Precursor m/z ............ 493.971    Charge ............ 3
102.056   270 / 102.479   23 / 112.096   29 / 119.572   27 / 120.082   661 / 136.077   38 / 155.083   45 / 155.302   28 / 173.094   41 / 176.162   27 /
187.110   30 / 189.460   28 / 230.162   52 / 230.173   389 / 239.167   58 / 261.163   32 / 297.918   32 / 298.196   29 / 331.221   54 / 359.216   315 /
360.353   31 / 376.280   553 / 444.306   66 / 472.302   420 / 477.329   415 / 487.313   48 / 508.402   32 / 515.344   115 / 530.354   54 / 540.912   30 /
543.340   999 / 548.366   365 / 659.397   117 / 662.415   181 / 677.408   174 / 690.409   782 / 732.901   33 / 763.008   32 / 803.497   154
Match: (+229.16)-ELAFLEATK(+229.16) - 99%
Molecular formula: C63[13C]8H116N12[15N]2O19
Matched intensity: 93%
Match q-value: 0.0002
Stretches of unproven order: none
Peak labels: 376.280 y1 +K(+229.16), 477.329 y2 +T, 239.167 y2^2+, 548.366 y3 +A, 677.408 y4 +E, 359.216 b1 +(+229.16)-E, 472.302 b2 +L, 543.340 b3 +A, 690.409 b4 +F, 803.497 b5 +L, 230.162 y2-H2O^2+, 530.354 y3-H2O, 659.397 y4-H2O, 331.221 a1, 444.306 a2, 515.344 a3, 662.415 a4, 155.083 int. AT-H2O, 173.094 int. AT, 261.163 int. FL, 102.056 immonium E, 120.082 immonium F, 230.173 whole tag

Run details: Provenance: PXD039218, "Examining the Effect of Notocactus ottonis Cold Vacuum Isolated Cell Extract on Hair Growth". The sample: organism: Mus musculus; material: skin; treatment: vehicle (propylene glycol, ethanol, water); time: 1 week; fraction: 4. Digestion enzyme: trypsin. How were the spectra acquired? On Q Exactive, using HCD.